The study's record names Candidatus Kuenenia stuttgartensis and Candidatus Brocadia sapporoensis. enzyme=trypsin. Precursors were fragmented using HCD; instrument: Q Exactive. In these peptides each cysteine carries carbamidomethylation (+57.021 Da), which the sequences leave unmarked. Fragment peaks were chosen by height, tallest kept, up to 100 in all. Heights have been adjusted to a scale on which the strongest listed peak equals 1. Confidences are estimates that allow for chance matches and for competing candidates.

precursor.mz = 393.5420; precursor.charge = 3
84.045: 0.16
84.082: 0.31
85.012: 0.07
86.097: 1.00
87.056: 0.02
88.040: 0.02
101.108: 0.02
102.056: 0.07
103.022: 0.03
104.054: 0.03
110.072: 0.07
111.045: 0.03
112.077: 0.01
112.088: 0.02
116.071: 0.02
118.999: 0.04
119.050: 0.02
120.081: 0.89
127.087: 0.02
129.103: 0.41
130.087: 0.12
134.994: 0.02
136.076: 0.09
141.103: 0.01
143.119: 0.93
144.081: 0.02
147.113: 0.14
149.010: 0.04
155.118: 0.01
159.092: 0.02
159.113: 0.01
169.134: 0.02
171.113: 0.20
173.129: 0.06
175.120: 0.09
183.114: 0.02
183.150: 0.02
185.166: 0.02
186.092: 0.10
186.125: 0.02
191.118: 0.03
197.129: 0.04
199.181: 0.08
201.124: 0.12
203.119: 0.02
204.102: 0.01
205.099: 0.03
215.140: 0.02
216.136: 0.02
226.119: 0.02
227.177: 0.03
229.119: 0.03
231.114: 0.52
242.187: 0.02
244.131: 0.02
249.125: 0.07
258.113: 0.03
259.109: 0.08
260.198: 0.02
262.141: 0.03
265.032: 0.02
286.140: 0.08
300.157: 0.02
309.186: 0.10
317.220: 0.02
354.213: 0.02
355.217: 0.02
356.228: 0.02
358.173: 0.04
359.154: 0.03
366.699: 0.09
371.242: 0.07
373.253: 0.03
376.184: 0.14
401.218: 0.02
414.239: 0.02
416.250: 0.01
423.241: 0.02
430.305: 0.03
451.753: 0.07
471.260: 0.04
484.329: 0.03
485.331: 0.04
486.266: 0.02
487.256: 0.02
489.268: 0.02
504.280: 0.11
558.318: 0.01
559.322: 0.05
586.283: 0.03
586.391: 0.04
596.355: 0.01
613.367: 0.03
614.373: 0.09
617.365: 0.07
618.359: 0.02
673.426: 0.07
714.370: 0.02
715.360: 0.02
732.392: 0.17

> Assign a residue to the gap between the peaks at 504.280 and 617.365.
Gap of 113.085 observed, consistent with residue mass 113.084 for leucine or isoleucine (L/I).

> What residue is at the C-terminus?
K, that is, lysine.

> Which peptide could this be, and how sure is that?
EFGIDLKNDK
Certainty: 99%

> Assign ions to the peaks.
86.097 [imm L/I]; 120.081 [imm F]; 129.103 [y1-H2O]; 84.082 [imm K-NH3]; 732.392 [y6]; 84.045 [imm E-H2O]; 147.113 [y1]; 376.184 [y3]; 201.124 [int. ID-CO]; 130.087 [y1-NH3]; 504.280 [y4]; 309.186 [y5²⁺]; 366.699 [y6²⁺]; 286.140 [int. GID]; 259.109 [b2-H2O]; 102.056 [a1]; 451.753 [y8²⁺]; 617.365 [y5]; 249.125 [a2]; 358.173 [y3-H2O]; 471.260 [int. DLKN]; 359.154 [y3-NH3]; 229.119 [int. ID]; 262.141 [y2]; 205.099 [int. FG]; 242.187 [int. LK]; 487.256 [y4-NH3]; 486.266 [y4-H2O]; 244.131 [y2-H2O]; 715.360 [y6-NH3]; 88.040 [imm D]; 423.241 [y7²⁺]; 414.239 [y7-H2O²⁺]; 356.228 [int. LKN]; 101.108 [imm K]; 87.056 [imm N]
Probable second peptide in the scan: GLELPVR, 2+, precursor 392.24. Ions: 171.113 [b2]; 175.120 [y1]; 300.157 [b3]; 371.242 [y3]; 484.329 [y4]; 613.367 [y5]